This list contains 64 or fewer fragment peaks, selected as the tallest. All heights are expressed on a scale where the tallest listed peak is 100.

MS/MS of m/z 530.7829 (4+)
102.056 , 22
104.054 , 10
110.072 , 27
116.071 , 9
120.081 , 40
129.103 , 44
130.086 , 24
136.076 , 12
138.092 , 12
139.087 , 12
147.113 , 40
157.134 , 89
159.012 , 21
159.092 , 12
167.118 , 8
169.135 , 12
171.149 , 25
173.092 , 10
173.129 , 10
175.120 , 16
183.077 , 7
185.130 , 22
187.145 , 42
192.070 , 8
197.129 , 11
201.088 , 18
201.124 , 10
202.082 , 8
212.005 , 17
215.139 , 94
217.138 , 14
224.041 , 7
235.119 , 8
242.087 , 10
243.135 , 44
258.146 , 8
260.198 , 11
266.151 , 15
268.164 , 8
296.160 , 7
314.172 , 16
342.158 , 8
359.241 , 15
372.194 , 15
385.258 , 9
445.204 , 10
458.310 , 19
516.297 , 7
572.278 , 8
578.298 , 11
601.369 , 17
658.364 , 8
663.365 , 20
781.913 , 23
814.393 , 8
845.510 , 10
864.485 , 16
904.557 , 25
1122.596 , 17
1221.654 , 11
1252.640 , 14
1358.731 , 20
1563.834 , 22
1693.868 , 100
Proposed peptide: LEAIMGFHVELTKDEFIK
Conf.: 99%
Not ruled out: none found
Mods: none
Theoretical neutral mass: 2119.1024 Da
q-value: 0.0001
From protein: Pyrimidine-nucleoside phosphorylase (pdp, P39142)
Organism: Bacillus subtilis
What each peak is:
| m/z | ion |
|---|---|
| 147.11 | y1 |
| 260.20 | y2 |
| 1122.60 | y9 |
| 1358.73 | y11 |
| 781.91 | y13²⁺ |
| 1693.87 | y14 |
| 243.14 | b2 |
| 314.17 | b3 |
| 129.10 | y1-H2O |
| 130.09 | y1-NH3 |
| 296.16 | b3-H2O |
| 215.14 | a2 |
| 342.16 | internal-GFH |
| 102.06 | Imm-E |
| 104.05 | Imm-M |
| 110.07 | Imm-H |
| 120.08 | Imm-F |

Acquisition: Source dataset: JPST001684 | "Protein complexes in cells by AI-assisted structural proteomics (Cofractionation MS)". Sample from Bacillus subtilis subsp. subtilis str. 168. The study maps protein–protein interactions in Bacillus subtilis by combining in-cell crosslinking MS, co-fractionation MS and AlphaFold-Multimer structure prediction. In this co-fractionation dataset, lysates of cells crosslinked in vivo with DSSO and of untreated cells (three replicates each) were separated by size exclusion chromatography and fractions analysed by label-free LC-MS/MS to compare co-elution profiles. Conditions of this sample: strain: 168. Proteins were cut into peptides with trypsin. Note that the instrument was Q Exactive.